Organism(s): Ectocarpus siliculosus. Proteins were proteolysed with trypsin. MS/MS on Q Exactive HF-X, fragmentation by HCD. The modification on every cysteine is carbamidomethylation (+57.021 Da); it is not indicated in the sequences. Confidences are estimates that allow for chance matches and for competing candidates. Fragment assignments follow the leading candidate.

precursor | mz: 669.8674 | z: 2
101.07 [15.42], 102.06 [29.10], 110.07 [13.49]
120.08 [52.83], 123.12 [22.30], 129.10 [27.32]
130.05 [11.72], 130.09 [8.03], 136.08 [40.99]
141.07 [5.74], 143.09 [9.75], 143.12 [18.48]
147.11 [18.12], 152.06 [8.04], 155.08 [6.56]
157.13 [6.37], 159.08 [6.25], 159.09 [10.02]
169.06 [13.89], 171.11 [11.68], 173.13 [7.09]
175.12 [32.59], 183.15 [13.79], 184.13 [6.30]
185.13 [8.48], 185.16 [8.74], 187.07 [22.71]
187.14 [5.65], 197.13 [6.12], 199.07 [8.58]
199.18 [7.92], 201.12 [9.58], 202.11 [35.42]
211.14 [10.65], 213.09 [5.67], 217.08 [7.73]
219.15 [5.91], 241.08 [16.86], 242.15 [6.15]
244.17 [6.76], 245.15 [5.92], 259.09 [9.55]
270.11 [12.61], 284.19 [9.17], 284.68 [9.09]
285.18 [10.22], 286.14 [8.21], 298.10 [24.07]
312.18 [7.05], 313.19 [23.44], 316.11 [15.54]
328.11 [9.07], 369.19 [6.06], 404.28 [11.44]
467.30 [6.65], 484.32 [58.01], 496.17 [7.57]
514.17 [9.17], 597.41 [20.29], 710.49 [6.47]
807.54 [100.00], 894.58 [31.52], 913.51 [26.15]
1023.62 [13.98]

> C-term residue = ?
R (arginine).

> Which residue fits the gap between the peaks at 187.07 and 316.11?
Spacing 129.04 -> glutamate (E), residue mass 129.04.

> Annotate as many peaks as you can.
175.12 (y1 +R); 484.32 (y4 +PVL); 597.41 (y5 +L); 710.49 (y6 +I); 807.54 (y7 +P); 404.28 (y7++); 894.58 (y8 +S); 1023.62 (y9 +E); 187.07 (b2 +EG); 316.11 (b3 +E); 467.30 (y4-NH3); 169.06 (b2-H2O); 298.10 (b3-H2O); 514.17 (b5-H2O); 102.06 (a1); 159.08 (a2)

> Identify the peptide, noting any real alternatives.
EGEESPILPVLR (very strong)

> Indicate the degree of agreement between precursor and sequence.
The expected m/z is 669.8668, making the error +0.9 ppm.

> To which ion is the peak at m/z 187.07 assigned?
The signal at m/z 187.07 corresponds to b2, namely the first 2 residues (EG), charge 1+.

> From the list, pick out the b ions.
b2 and b3.

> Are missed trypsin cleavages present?
No site was missed.